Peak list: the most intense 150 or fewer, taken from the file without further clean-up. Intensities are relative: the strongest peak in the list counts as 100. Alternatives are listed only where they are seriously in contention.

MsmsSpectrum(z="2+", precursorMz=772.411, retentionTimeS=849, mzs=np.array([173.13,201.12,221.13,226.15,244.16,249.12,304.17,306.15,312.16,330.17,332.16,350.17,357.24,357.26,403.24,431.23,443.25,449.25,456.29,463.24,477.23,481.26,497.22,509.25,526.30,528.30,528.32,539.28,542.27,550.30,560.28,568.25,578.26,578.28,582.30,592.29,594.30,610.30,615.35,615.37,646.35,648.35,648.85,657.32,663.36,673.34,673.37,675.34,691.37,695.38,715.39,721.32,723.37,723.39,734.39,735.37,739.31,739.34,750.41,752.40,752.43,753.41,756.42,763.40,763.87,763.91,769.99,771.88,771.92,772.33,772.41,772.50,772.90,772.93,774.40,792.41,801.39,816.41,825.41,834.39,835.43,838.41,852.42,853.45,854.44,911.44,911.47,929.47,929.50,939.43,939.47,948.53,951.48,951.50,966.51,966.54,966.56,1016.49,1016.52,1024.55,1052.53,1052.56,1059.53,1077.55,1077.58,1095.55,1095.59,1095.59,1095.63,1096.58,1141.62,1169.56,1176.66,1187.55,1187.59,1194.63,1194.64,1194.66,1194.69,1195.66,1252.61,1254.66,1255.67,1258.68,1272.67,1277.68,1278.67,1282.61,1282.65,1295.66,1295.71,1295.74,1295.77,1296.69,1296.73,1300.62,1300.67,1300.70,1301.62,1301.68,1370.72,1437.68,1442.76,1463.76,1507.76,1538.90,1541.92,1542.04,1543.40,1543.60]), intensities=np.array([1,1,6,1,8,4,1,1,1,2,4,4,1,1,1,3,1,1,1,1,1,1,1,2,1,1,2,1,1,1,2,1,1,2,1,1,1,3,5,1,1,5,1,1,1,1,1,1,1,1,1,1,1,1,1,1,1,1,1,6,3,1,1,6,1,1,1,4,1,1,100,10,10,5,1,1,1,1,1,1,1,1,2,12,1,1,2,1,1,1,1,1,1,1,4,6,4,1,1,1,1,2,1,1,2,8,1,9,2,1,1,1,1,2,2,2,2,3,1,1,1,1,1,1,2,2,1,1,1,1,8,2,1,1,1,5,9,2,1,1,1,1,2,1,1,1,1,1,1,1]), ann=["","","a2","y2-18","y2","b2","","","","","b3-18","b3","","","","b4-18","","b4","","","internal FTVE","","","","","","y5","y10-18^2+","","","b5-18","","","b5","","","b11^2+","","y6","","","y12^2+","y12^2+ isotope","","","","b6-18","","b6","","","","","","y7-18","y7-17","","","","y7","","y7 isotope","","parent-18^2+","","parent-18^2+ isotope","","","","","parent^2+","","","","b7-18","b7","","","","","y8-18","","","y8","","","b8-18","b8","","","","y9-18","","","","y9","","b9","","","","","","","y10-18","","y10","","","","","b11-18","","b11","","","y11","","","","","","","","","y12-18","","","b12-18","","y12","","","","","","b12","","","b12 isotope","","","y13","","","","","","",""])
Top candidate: TFTVELTHSGNLPK
Confidence: 0.99
Other contenders: none
Modifications: none
Molecular formula: C69H110N18O22
Calculated mass: 1542.8042 Da
Intensity explained: 60%
Backbone bonds with an ion: 11 of 13
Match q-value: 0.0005
Stretches of unproven order: G10-N11, P13-K14

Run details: Digestion: trypsin. Instrument of acquisition: Q Exactive HF.